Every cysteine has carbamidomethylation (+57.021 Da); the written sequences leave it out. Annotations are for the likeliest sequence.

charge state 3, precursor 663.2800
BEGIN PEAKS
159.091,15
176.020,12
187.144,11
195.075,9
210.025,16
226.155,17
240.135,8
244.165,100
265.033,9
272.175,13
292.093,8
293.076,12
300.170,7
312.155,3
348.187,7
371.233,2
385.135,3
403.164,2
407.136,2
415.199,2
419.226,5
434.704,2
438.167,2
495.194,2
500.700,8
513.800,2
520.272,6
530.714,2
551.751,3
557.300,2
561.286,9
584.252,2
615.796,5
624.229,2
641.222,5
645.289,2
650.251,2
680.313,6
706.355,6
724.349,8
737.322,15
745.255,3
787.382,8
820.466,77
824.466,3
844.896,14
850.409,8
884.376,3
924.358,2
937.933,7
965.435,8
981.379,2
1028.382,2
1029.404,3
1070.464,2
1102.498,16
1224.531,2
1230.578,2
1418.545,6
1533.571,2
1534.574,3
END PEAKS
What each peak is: immonium W (159.091) | b2-NH3 (195.075) | y2-H2O (226.155) | y2 (244.165) | internal PDGD (385.135) | y5 (561.286) | y9(2+) (584.252) | b11-NH3(2+) (624.229) | internal PDGDQH (650.251) | y6 (724.349) | y7 (884.376) | y8 (1070.464) | y10 (1224.531)
Match: NPDGDQHGPWCYTTDPK (90%)
PTMs: only the fixed ones; Precursor mass error: +0.8 ppm; Matched intensity: 33%; Bond coverage: 7 of 16; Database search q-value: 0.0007; Residues the ladder does not order: N1-H7, T13-D15, P16-K17

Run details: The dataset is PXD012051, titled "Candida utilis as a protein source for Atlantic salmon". The sample material stems from Salmo salar. Recorded for this sample: material: blood plasma. Proteins were cut into peptides with trypsin. Measurements were performed with Q Exactive as the instrument.